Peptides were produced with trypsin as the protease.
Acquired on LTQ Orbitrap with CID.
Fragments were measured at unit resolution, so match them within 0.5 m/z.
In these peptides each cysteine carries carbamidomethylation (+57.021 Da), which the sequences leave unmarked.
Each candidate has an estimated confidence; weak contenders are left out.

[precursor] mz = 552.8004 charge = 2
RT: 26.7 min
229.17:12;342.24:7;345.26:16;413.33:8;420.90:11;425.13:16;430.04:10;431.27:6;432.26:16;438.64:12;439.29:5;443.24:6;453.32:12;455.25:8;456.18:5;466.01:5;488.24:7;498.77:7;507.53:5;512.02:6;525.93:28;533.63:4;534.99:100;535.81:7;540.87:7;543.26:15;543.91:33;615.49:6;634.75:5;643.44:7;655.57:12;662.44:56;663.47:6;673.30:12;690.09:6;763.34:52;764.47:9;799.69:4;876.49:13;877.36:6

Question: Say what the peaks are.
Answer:
y3	345.26
y4	432.26
y6	662.44
y7	763.34
y8	876.49
y8++	438.64
b2	229.17
b3	342.24
b4	443.24
b6	673.30
y5-H2O	543.26
b4-H2O	425.13
precursor-H2O++	543.91
y6 isotope	663.47
y7 isotope	764.47
y8 isotope	877.36

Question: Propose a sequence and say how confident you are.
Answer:
1) LDLTTESGLR, confident

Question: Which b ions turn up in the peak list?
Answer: b2, b3, b4 and b6.

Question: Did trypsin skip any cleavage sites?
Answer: Missed cleavages: none.

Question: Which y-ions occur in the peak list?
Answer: y3, y4, y6, y7 and y8.

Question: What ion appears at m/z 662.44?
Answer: The ion observed at m/z 662.44 is y6. It represents the last 6 residues (TESGLR), charge 1+.